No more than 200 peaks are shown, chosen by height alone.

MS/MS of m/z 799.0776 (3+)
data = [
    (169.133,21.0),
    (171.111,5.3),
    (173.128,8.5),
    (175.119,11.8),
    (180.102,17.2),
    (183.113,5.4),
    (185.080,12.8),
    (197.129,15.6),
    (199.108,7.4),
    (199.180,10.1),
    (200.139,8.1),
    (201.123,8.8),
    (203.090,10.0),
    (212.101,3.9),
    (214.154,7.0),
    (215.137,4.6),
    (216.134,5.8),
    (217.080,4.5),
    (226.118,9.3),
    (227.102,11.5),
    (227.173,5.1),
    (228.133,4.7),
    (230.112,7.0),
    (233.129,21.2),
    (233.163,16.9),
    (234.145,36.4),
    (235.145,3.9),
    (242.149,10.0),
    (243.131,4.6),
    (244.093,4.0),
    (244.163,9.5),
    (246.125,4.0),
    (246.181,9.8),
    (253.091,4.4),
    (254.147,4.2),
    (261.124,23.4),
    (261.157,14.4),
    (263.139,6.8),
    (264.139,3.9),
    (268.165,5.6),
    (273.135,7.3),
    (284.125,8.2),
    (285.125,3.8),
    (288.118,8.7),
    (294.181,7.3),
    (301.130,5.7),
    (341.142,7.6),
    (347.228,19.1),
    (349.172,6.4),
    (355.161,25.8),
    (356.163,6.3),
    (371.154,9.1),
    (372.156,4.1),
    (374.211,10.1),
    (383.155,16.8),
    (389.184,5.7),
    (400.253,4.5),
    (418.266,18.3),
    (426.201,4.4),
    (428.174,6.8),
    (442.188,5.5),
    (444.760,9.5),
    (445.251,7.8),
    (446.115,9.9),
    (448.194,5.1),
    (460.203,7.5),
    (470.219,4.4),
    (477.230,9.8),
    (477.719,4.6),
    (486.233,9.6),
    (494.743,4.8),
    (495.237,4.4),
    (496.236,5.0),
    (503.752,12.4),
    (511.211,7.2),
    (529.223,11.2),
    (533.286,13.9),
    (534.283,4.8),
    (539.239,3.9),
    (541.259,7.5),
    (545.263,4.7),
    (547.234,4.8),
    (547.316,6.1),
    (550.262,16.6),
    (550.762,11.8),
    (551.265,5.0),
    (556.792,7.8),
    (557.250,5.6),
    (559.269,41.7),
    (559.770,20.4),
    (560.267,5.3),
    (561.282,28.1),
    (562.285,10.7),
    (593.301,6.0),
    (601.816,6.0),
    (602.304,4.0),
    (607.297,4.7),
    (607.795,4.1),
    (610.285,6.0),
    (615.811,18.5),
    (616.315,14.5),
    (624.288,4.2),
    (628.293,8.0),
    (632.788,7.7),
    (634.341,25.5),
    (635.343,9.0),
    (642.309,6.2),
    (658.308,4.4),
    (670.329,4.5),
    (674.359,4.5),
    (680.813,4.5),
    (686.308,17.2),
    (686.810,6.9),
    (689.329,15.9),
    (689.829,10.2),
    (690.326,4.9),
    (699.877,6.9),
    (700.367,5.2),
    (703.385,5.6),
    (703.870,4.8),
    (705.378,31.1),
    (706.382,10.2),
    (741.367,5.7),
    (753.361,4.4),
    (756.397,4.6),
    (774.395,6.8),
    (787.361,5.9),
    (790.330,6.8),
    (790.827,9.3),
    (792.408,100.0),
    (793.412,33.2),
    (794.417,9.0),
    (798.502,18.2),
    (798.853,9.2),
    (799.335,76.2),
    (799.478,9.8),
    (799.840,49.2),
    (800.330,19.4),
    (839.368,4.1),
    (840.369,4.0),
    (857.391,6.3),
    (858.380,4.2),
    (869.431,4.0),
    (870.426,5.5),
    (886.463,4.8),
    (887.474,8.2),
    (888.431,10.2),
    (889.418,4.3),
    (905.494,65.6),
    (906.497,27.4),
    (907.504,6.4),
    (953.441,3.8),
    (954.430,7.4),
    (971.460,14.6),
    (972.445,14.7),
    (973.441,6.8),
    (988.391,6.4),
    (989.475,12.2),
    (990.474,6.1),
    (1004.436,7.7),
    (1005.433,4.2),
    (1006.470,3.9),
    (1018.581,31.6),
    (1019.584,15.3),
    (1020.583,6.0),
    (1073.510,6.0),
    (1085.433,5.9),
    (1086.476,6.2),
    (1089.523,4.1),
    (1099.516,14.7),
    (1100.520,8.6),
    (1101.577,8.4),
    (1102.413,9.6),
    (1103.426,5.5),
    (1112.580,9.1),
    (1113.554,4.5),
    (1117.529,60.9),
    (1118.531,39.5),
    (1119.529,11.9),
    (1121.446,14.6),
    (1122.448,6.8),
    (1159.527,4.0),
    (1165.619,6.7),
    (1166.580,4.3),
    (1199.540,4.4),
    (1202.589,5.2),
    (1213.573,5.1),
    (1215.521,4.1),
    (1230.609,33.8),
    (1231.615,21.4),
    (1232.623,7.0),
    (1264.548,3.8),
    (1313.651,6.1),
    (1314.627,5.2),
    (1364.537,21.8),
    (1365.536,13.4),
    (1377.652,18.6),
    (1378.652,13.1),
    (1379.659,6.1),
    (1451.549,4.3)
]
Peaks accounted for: 246.181 is y2 +VK, 347.228 is y3 +T, 418.266 is y4 +A, 634.341 is y6 +SE, 705.378 is y7 +A, 792.408 is y8 +S, 905.494 is y9 +L, 1018.581 is y10 +I, 1165.619 is y11 +M[Oxidation], 261.157 is b2 +IF, 561.282 is b4 +YH, 888.431 is b7 +PET, 989.475 is b8 +T, 495.237 is b8++, 1117.529 is b9 +Q, 559.269 is b9++, 1230.609 is b10 +L, 615.811 is b10++, 1377.652 is b11 +M[Oxidation], 689.329 is b11++, 400.253 is y4-H2O, 201.123 is y4-NH3++, 774.395 is y8-H2O, 887.474 is y9-H2O, 971.460 is b8-H2O, 486.233 is b8-H2O++, 1099.516 is b9-H2O, 550.262 is b9-H2O++, 607.297 is b10-NH3++, 1313.651 is b11-CH4SO, 680.813 is b11-NH3++, 233.163 is a2, 533.286 is a4, 199.108 is int. PE-CO, 199.180 is int. IL-CO, 212.101 is int. TQ-H2O, 214.154 is int. QL-CO, 217.080 is int. SE, 227.102 is int. PE, 227.173 is int. IL, 230.112 is int. TQ, 233.129 is int. LM[Oxidation]-CO, 242.149 is int. QL, 261.124 is int. LM[Oxidation], 273.135 is int. YH-CO, 288.118 is int. ASE, 301.130 is int. YH, 374.211 is int. LM[Oxidation]I, 389.184 is int. QLM[Oxidation], 460.203 is int. ETTQ, 550.762 is b9-H2O++ M+1, 551.265 is b9-H2O++ M+2, 559.770 is b9++ M+1, 560.267 is b9++ M+2, 562.285 is b4 M+1, 607.795 is b10-NH3++ M+1, 616.315 is b10++ M+1, 635.343 is y6 M+1, 689.829 is b11++ M+1, 690.326 is b11++ M+2, 706.382 is y7 M+1, 793.412 is y8 M+1, 794.417 is y8 M+2, 906.497 is y9 M+1, 907.504 is y9 M+2, 990.474 is b8 M+1, 1019.584 is y10 M+1, 1020.583 is y10 M+2, 1100.520 is b9-H2O M+1, 1118.531 is b9 M+1, 1119.529 is b9 M+2, 1231.615 is b10 M+1, 1232.623 is b10 M+2, 1378.652 is b11 M+1, 1379.659 is b11 M+2
Sequence: IFYHPETTQLM[Oxidation]ILSASEATVK
Confidence: 99%
Modifications: oxidation on M11
Formula: C108H171N25O34S
Precursor error: -1.3 ppm
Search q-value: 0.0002
Protein match: RNA-binding protein FXR1 (FXR1, P51114)
Location: 159-179
Taxon: Homo sapiens
Neutral mass: 2394.211 Da

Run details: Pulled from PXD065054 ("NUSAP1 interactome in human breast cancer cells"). Sample from Homo sapiens. The sample: strain: MDA-MB-231; material: cell lysate; genotype: stable Flag-NUSAP1 expression; health: triple-negative breast cancer; treatment: MG132; dose: 10 µM; time: 6 h; extract: anti-Flag immunoprecipitation. The digestion used trypsin. Acquisition details: instrument Q Exactive HF, fragmentation HCD.